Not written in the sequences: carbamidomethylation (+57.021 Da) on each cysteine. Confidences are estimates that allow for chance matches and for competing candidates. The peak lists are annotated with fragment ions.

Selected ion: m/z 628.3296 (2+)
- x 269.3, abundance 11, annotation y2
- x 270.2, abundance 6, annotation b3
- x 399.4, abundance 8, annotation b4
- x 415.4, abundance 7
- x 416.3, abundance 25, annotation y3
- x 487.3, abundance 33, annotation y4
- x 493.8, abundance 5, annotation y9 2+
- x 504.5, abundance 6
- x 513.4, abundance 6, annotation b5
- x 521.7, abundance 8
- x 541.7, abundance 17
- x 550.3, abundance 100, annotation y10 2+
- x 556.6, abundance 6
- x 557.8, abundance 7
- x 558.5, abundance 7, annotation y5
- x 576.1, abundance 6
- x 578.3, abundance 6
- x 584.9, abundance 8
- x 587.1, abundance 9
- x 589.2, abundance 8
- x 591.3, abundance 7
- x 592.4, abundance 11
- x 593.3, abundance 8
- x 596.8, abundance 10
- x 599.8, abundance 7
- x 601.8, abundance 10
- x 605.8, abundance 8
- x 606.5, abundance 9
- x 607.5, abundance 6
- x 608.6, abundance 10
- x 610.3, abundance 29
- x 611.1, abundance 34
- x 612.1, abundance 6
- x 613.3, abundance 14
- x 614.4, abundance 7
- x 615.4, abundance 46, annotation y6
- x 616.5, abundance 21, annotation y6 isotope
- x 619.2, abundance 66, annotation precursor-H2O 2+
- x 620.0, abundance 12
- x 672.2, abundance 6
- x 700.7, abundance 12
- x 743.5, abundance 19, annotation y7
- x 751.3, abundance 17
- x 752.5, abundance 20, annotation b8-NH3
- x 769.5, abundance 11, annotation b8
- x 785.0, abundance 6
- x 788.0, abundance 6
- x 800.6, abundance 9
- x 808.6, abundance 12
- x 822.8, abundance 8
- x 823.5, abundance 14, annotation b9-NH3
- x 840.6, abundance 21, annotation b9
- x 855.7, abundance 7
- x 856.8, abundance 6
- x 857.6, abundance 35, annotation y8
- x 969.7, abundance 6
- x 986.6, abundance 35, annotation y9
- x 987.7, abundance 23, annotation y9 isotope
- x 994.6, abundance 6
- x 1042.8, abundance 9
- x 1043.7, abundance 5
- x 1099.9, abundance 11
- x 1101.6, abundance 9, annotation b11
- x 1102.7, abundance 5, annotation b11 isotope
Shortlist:
  GVLENQGAAFNK(+8): firm, 99%
Calculated mass: 1254.6448 Da
Precursor error: -0.1 ppm
Explained intensity: 57%
Bond coverage: 10 of 11
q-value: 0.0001
Observed mass: 1254.645 Da
Stretches of unproven order: G1-V2

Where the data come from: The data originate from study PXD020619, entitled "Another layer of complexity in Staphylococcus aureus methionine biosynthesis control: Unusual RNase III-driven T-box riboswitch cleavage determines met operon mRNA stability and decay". The sample was prepared from Staphylococcus aureus subsp. aureus str. Newman. Protein cleavage by trypsin. Fragmentation by CID. Fragments were measured at unit resolution, so match them within 0.5 m/z.